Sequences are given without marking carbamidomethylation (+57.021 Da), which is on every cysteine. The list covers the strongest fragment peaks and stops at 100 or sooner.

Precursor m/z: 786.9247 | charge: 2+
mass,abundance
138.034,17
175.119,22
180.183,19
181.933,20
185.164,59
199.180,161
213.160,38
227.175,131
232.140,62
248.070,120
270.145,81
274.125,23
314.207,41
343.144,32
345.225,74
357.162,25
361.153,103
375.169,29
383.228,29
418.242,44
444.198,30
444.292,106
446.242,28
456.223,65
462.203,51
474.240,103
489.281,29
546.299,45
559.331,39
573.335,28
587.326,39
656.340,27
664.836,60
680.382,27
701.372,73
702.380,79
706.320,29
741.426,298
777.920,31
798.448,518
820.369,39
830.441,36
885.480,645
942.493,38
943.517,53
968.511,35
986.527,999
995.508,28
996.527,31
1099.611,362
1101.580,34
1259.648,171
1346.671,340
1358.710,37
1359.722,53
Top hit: LLSCLTSGPAEVLGR
Match confidence: 99%
Modified residues: only the fixed ones | Chemical formula: C67H117N19O22S | Monoisotopic mass: 1571.8341 Da | Error: +0.5 ppm | Explained intensity: 84% | Cleavages seen: 12 of 14 | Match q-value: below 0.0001 | Protein: Dihydroorotase (pyrC, A0A0D8FVS4) | Protein positions: 364-378 | Organism: Ferrimicrobium acidiphilum | Measured neutral mass: 1571.835 Da
Fragment ions: 175.12 y1, 185.16 int(VL-CO), 199.18 a2, 213.16 int(VL), 227.18 b2, 232.14 y2, 248.07 int(SC), 314.21 b3, 343.14 int(LSC-H2O), 345.23 y3, 357.16 int(CLT-H2O), 361.15 int(LSC), 375.17 int(CLT), 444.29 y4, 446.24 a4, 456.22 b4-H2O, 462.20 int(SCLT), 474.24 b4, 559.33 a5, 573.34 y5, 587.33 b5, 664.84 y13-H2O 2+, 741.43 y7, 777.92 parent-H2O 2+, 798.45 y8, 885.48 y9, 968.51 y10-H2O, 986.53 y10, 1099.61 y11, 1259.65 y12, 1346.67 y13

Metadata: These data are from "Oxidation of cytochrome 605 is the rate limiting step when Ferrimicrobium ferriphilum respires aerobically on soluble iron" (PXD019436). The sample material stems from Ferrimicrobium acidiphilum DSM 19497. Sample details: strain: DSM 19497; material: cells. For digestion, trypsin was used. Data were collected with HCD fragmentation on Orbitrap Fusion.